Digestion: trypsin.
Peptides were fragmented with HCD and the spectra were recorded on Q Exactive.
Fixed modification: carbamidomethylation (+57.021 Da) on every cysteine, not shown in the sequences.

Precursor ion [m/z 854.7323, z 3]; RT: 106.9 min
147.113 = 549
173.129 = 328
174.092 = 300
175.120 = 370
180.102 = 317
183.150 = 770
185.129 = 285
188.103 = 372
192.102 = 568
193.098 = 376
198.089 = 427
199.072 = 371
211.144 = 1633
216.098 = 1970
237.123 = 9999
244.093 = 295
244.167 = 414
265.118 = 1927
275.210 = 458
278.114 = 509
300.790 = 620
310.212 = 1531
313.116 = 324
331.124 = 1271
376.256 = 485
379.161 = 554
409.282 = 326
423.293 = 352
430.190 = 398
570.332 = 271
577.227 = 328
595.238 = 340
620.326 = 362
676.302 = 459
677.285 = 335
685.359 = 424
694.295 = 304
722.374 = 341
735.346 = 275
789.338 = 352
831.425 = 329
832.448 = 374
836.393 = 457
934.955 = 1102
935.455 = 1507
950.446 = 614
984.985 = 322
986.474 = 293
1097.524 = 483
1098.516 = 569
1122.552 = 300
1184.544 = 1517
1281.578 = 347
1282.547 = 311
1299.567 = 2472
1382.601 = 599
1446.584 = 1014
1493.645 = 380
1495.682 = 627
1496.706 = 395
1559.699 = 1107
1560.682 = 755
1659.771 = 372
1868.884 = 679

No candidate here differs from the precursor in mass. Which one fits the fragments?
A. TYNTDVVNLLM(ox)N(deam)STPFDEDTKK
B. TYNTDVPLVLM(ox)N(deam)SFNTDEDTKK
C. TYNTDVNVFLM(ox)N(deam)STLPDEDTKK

TYNTDVPLVLM(ox)N(deam)SFNTDEDTKK (B). Tally of matched b and y ions: 11 for A, 18 for B and 11 for C.

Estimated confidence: 99%
Fragment ions: {"147.113": "y1", "183.150": "int. PL-CO", "188.103": "int. NT-CO", "198.089": "int. NT-H2O", "211.144": "int. PL", "216.098": "int. NT", "237.123": "a2", "265.118": "b2", "275.210": "y2", "278.114": "int. YN", "310.212": "int. VPL", "313.116": "int. NTD-H2O", "331.124": "int. NTD", "376.256": "y3", "379.161": "b3", "409.282": "int. VPLV", "570.332": "int. PLVLM(ox)", "577.227": "b5-H2O", "595.238": "b5", "620.326": "y5", "676.302": "b6-H2O", "677.285": "b6-NH3", "685.359": "int. PLVLM(ox)N(deam)", "694.295": "b6", "735.346": "y6", "836.393": "y7", "934.955": "y16++", "935.455": "y16++ M+1", "950.446": "y8", "986.474": "b9-NH3", "1097.524": "y9", "1184.544": "y10", "1281.578": "y11-H2O", "1282.547": "y11-NH3", "1299.567": "y11", "1382.601": "y12-CH4SO", "1446.584": "y12", "1559.699": "y13", "1868.884": "y16"}